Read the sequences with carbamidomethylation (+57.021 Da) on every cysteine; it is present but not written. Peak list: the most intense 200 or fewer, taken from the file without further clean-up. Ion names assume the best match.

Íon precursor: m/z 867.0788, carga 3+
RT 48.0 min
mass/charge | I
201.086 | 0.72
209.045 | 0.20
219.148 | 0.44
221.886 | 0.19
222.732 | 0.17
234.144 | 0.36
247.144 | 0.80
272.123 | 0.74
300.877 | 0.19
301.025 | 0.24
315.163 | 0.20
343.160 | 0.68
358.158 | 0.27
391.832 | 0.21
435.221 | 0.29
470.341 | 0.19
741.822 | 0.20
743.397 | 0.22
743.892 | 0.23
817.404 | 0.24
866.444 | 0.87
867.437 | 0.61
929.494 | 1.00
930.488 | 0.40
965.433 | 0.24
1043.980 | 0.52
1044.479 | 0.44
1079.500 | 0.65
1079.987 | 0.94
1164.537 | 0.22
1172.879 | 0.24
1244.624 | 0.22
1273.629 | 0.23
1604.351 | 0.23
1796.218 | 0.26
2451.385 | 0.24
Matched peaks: 234.144 [y(2) +SK]; 435.221 [y(4) +NS]; 1043.980 [y(19)++]; 1079.500 [y(20)++ +A]; 201.086 [b(2) +AE]; 272.123 [b(3) +A]; 343.160 [b(4) +A]; 315.163 [a(4)]; 1044.479 [y(19)++ iso1]
Proposed sequence: AEAAVAGEGIARPIMIDCSHDNSSK [0.90]
Modifications: only the fixed ones; Molecular formula: C106H175N33O39S2; Precursor error: -0.8 ppm; Bond coverage: 7 of 24; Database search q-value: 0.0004; Protein's organism: Nitrospira moscoviensis; Precursor neutral mass: 2598.215 Da; Order not fixed by the main ion series: A1-E2, G7-D21, N22-S23, S24-K25

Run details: Origin (species): Nitrospira moscoviensis. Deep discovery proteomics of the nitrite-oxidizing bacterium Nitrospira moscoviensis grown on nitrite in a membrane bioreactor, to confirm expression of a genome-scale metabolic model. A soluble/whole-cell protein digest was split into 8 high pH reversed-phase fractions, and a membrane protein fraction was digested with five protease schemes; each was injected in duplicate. Proteins were digested with trypsin. Mass spectrometer used: Q Exactive.